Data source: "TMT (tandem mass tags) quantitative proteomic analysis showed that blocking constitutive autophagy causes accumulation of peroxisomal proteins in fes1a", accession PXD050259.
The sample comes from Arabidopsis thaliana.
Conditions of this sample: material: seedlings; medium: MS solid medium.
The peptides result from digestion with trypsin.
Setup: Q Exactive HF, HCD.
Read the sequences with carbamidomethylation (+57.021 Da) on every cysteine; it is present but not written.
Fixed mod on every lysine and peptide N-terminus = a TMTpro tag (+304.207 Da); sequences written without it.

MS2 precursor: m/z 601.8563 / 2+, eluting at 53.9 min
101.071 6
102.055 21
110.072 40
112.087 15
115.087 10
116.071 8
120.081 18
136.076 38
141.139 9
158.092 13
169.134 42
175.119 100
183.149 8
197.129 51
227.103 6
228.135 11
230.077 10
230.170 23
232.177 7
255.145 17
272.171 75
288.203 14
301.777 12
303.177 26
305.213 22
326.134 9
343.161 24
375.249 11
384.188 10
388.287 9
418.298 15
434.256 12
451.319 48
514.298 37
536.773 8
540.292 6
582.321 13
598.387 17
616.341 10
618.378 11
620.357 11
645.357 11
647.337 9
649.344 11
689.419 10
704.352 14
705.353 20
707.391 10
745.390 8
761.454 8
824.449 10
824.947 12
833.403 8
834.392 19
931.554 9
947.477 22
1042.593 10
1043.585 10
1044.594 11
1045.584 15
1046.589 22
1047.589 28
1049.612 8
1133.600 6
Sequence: EIAALEPR [0.98]
Modified residues: only the fixed ones; Molecular formula: C47[13C]7H92N12[15N]2O16; Backbone bonds with an ion: 5 of 7; Precursor neutral mass: 1201.698 Da; Order taken from the database: I2-A3, L5-E6
Fragment annotation:
y1	175.119
y2	272.171
y4	514.298
b1	434.256
b3	618.378
b4	689.419
y1-17	158.092
y2-17	255.145
y3-17	384.188
imm E	102.055
imm R-17	112.087
cleaved tag	305.213